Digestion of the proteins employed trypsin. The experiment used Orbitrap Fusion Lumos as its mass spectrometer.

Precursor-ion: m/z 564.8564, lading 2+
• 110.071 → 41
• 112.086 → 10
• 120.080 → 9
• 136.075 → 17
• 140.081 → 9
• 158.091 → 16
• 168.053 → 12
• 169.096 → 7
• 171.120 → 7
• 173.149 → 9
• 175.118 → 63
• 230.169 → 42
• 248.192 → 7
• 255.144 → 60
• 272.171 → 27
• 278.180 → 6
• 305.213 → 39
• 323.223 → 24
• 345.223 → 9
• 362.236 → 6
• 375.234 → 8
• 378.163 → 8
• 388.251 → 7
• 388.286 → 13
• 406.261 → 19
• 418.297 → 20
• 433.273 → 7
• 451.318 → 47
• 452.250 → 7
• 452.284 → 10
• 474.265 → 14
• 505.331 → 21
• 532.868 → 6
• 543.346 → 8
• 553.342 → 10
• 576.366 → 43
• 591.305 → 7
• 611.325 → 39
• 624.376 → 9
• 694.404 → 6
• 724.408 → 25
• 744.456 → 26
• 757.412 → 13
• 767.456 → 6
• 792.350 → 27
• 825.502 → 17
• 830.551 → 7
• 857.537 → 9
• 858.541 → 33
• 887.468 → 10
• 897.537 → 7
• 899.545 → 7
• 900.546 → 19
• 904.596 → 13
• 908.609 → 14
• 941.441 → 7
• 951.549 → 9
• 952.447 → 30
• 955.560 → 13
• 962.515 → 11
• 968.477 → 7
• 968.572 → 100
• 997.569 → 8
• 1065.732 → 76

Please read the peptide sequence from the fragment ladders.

The precursor has m/z 564.8564 and charge 2+, which gives a neutral mass of 1127.698 Da.

Start at 19.018 (water plus a proton) and follow the y series from the C-terminus:
y1 175.118: +156.100 = R
y2 272.171: +97.053 = P
y? 553.342: +281.171 = residues not identified by this step
y? 624.376: +71.034 = A
Between the last y ion and the whole peptide (MH+): 504.33 = possibly L/I + S, or T + V, after taking off the terminal +304.21

The b ladder begins at 1.007 (a proton) and is read from the N-terminus:
b1 406.261: +405.254 = T with the terminal +304.21
b2 505.331: +99.070 = V
b3 576.366: +71.035 = A
b5 744.456: +168.090 = possibly A + P
b6 857.537: +113.081 = L/I
From the last b ion to the whole peptide (MH+, less water): 253.16 = possibly P + R

Combined: [TMTpro]-TVA<gap 168.090>LPR. These steps give only the mass of each gap. I and L are not distinguished.

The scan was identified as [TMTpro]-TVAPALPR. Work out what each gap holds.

Gap 168.090 -> PA (168.090)
Its calculated mass is 1127.699 Da, and the precursor gives 1127.698.

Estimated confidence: 99%
Fragment matches: immonium R-NH3 112.086, y1-NH3 158.091, y1 175.118, y2-NH3 255.144, y2 272.171, whole tag 305.213, b1 406.261, b2 505.331, y5 553.342, b3 576.366, y6 624.376, b5 744.456, b6 857.537